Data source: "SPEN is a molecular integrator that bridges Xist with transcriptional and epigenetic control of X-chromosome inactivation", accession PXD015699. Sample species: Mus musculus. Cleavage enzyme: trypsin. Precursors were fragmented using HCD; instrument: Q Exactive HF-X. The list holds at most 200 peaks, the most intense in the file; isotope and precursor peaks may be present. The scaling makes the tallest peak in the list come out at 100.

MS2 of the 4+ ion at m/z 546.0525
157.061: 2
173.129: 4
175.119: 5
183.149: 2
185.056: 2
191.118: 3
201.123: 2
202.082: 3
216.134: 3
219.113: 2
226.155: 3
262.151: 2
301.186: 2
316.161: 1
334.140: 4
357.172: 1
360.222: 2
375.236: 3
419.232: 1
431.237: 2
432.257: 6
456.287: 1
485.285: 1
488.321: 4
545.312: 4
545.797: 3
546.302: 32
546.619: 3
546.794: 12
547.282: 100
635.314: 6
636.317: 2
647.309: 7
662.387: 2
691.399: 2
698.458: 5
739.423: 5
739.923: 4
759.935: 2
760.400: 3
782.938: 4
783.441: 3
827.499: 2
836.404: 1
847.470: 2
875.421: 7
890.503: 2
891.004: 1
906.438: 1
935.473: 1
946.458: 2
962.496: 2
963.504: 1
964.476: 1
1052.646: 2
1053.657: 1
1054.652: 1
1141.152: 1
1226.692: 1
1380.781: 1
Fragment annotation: 175.119 -> y1+ +R | 262.151 -> y2+ +S | 375.236 -> y3+ +L | 488.321 -> y4+ +L | 698.458 -> y6+ +PL | 827.499 -> y7+ +E | 1052.646 -> y9+ +PK | 662.387 -> y12++ +PSS | 1380.781 -> y13+ +G | 739.423 -> y14++ +P | 782.938 -> y15++ +S | 890.503 -> y17++ +SK | 202.082 -> b2+ +SN | 185.056 -> b2-NH3+ | 739.923 -> y14++ M+1 | 783.441 -> y15++ M+1 | 891.004 -> y17++ M+1 | 1053.657 -> y9+ M+1 | 1054.652 -> y9+ M+2
ID: SNSISKSPGPSSPKEPLLLSR
Est. probability: 99%
Runners-up: nothing close
Modified residues: none
Formula: C94H161N27O32
Intensity explained: 17%
Backbone bonds with an ion: 13 of 20
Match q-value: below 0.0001
Protein: LIM domain kinase 2 (Limk2, O54785)
Protein's organism: Mus musculus
Order not fixed by the main ion series: S1-N2, S3-I4, S5-K6, P10-S12, P13-K14, P16-L17